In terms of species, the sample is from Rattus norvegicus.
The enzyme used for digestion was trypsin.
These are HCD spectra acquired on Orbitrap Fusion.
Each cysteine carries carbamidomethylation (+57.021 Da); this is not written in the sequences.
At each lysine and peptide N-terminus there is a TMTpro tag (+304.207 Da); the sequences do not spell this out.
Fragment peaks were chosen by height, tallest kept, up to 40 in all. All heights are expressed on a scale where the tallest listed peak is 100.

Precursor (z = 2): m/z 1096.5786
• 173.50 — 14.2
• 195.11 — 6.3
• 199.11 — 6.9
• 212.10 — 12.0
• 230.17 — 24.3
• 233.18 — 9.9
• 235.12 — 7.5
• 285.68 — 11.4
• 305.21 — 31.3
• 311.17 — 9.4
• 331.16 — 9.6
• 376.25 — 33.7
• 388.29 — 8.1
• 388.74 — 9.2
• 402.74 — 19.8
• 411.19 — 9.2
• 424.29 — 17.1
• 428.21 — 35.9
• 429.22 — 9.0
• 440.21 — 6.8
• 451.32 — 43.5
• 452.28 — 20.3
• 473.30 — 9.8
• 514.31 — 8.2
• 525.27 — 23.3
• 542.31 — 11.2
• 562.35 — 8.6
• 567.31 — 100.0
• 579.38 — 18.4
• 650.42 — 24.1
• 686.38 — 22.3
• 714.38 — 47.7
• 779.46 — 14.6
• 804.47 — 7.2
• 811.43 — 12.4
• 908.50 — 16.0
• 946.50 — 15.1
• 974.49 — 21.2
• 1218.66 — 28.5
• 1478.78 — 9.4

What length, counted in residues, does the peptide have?
Its length is 13 residues.

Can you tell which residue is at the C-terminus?
K, that is, lysine.

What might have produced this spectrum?
FDFPYPNVEEAQK, probability 0.99

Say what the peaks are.
212.10 (PN internal), 305.21 (intact tag), 311.17 (PNV internal), 424.29 (a1), 440.21 (PNVE internal), 451.32 (y1), 452.28 (b1), 562.35 (y2-NH3), 567.31 (b2), 579.38 (y2), 650.42 (y3), 686.38 (a3), 714.38 (b3), 779.46 (y4), 811.43 (b4), 908.50 (y5), 946.50 (a5), 974.49 (b5), 1218.66 (y8), 1478.78 (y10)

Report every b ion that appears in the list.
b1, b2, b3, b4 and b5.

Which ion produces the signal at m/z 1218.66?
m/z 1218.66 represents y8, namely the last 8 residues (PNVEEAQK), charge 1+.